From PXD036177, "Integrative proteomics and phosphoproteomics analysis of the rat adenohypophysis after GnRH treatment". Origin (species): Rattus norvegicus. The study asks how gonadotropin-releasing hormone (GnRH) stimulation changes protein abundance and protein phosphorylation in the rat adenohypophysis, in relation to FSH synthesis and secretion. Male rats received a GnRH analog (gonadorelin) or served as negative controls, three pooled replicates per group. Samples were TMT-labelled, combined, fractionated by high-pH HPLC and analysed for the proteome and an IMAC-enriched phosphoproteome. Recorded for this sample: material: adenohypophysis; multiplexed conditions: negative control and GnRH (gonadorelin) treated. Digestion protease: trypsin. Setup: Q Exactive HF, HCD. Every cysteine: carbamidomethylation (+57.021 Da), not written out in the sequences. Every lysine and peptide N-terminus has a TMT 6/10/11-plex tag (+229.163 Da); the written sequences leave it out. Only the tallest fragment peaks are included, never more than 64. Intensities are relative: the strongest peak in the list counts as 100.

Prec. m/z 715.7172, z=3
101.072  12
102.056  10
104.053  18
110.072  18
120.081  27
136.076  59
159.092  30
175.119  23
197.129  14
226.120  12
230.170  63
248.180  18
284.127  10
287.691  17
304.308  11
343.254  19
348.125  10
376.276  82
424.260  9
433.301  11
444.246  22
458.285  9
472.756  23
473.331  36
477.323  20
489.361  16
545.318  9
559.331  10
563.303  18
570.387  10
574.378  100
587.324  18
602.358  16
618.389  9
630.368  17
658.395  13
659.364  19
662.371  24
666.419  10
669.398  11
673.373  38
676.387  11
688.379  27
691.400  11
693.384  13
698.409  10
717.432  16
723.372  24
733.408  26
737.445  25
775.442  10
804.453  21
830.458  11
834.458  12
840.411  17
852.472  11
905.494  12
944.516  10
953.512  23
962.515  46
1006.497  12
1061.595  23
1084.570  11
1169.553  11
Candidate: AFDLGATGVMTDYPTK (confident, 99%)
Theoretical neutral mass: 2144.1229 Da
Precursor error: +3.2 ppm
Share of listed intensity explained: 47%
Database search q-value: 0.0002
Protein: Lysophospholipase D GDPD1 (Gdpd1, Q0VGK4)
Position in protein: 289-304
Species: Rattus norvegicus
Neutral mass: 2144.130 Da
Assigned peaks:
m/z 376.276: y1+
m/z 477.323: y2+
m/z 574.378: y3+
m/z 287.691: y3++
m/z 737.445: y4+
m/z 852.472: y5+
m/z 953.512: y6+
m/z 563.303: b3+
m/z 676.387: b4+
m/z 733.408: b5+
m/z 804.453: b6+
m/z 905.494: b7+
m/z 962.515: b8+
m/z 1061.595: b9+
m/z 834.458: y5-H2O+
m/z 348.125: int. MTD
m/z 104.053: imm. M
m/z 120.081: imm. F
m/z 136.076: imm. Y
m/z 230.170: tag ion